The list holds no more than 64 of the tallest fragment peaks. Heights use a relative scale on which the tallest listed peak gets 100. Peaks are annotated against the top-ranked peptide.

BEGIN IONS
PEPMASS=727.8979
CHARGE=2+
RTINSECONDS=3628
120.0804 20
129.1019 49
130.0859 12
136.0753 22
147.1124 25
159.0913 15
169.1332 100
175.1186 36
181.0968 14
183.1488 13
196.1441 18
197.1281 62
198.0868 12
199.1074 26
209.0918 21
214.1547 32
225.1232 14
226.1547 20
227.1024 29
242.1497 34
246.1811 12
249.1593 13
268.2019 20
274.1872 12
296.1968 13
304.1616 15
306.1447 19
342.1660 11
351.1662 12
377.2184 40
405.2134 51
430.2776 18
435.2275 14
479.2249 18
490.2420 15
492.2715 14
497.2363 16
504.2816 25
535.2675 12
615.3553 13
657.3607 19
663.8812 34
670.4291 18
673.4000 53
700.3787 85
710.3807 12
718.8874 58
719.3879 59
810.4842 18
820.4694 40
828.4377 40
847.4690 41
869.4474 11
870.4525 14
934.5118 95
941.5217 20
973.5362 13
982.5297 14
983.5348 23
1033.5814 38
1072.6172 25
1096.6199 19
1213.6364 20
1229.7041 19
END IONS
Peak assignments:
y_1: 175.1186
y_2: 304.1616
y_3: 490.2420
y_5: 700.3787
y_6: 828.4377
y_7: 941.5217
y_10: 1213.6364
b_2: 242.1497
b_2-NH3: 225.1232
b_5-NH3: 497.2363
a_2: 214.1547
precursor-H2O^2: 718.8874
imm W: 159.0913
precursor-H2O^2 M+1: 719.3879
Putative peptide: QLGSQIQPLWER, probability 0.90
Mods: none; Formula: C65H103N19O19; Theoretical neutral mass: 1453.7678 Da; Error: +9.3 ppm; Bonds covered: 7 of 11; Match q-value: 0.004; Residues whose order the peaks leave open: Q1-L2, G3-Q5, P8-L9

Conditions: Sample conditions: organism: Aurantiochytrium limacinum; strain: ATCC MYA-1381. The digesting enzyme was trypsin. Fragment spectra were generated by HCD and measured on Orbitrap Fusion Lumos.